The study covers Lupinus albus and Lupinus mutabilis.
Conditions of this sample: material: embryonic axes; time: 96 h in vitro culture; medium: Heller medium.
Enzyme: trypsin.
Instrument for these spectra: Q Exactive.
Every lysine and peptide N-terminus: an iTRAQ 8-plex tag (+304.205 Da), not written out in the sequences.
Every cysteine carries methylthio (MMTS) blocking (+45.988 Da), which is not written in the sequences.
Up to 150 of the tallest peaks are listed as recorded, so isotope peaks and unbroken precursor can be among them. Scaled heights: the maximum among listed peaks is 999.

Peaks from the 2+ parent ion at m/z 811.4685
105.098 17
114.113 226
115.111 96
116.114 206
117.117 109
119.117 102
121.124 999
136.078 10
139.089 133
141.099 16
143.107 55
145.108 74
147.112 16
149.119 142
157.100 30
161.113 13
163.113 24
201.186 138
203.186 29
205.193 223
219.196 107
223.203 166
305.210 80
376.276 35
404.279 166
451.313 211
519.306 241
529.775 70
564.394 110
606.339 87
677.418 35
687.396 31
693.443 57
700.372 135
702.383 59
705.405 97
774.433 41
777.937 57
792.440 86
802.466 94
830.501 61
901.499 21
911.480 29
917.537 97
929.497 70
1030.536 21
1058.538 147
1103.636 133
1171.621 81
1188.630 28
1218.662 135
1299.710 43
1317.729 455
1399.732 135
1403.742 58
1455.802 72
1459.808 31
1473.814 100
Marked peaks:
m/z 451.313: y(1) +K
m/z 564.394: y(2) +I
m/z 693.443: y(3) +E
m/z 830.501: y(4) +H
m/z 917.537: y(5) +S
m/z 1103.636: y(7) +SV
m/z 1218.662: y(8) +D
m/z 404.279: b(1) +V
m/z 519.306: b(2) +D
m/z 606.339: b(3) +S
m/z 705.405: b(4) +V
m/z 792.440: b(5) +S
m/z 929.497: b(6) +H
m/z 1058.538: b(7) +E
m/z 529.775: b(7)²⁺
m/z 1171.621: b(8) +I
m/z 687.396: b(4)-H2O
m/z 774.433: b(5)-H2O
m/z 911.480: b(6)-H2O
m/z 901.499: a(6)
m/z 802.466: parent-H2O²⁺
m/z 305.210: intact tag
m/z 114.113: tag reporter
m/z 115.111: tag reporter
m/z 116.114: tag reporter
m/z 117.117: tag reporter
m/z 119.117: tag reporter
Candidate peptides:
* VDSVSHEIK (very high)
Mods: only the fixed ones; Theoretical neutral mass: 1620.9296 Da; Error: -4.4 ppm; Intensity explained: 45%; Bond coverage: 8 of 8